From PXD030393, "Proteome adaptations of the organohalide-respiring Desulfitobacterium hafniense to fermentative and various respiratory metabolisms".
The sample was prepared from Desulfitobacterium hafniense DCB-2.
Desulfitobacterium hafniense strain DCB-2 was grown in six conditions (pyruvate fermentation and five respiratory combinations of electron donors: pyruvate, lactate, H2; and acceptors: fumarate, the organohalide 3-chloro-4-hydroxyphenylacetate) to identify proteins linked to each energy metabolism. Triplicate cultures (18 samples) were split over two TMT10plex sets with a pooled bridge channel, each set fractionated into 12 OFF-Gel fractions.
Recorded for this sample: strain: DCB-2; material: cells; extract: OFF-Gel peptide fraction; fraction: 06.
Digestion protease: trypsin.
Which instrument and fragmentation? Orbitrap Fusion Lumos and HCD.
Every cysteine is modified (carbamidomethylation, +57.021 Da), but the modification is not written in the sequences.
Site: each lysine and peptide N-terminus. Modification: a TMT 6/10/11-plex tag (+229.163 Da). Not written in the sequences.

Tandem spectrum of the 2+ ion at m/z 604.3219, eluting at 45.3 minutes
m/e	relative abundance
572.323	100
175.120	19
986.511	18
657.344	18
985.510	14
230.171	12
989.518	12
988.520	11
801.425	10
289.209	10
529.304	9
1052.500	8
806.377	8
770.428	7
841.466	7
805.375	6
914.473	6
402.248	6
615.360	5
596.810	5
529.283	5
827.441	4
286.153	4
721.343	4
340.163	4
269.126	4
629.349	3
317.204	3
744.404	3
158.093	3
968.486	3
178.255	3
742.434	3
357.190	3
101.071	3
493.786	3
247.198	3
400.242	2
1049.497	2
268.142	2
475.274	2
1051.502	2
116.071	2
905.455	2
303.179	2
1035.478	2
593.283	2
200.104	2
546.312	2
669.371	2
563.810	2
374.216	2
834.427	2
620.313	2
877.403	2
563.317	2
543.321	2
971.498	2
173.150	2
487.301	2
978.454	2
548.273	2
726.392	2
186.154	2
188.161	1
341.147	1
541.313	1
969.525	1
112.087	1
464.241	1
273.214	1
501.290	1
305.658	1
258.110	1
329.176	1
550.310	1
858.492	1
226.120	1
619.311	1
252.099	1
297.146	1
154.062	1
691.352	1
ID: SM[+15.9949]EQIAQR 99%
Molecular formula: C46[13C]4H87N14[15N]O17S; Error: +5.2 ppm; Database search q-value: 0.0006; Species: Desulfitobacterium hafniense; Neutral mass: 1206.629 Da; Residues the ladder does not order: none
Fragment matches: 101.071: immonium Q, 112.087: immonium R-NH3, 158.093: y1-NH3, 175.120: y1, 230.171: cleaved tag, 286.153: y2-NH3, 289.209: a1, 303.179: y2, 317.204: b1, 357.190: y3-NH3, 374.216: y3, 400.242: b2-CH4SO, 464.241: b2, 487.301: y4, 529.283: b3-CH4SO, 572.323: precursor-CH4SO^2, 593.283: b3, 615.360: y5, 657.344: b4-CH4SO, 721.343: b4, 726.392: y6-H2O, 744.404: y6, 770.428: b5-CH4SO, 827.441: y7-CH4SO, 834.427: b5, 841.466: b6-CH4SO, 969.525: b7-CH4SO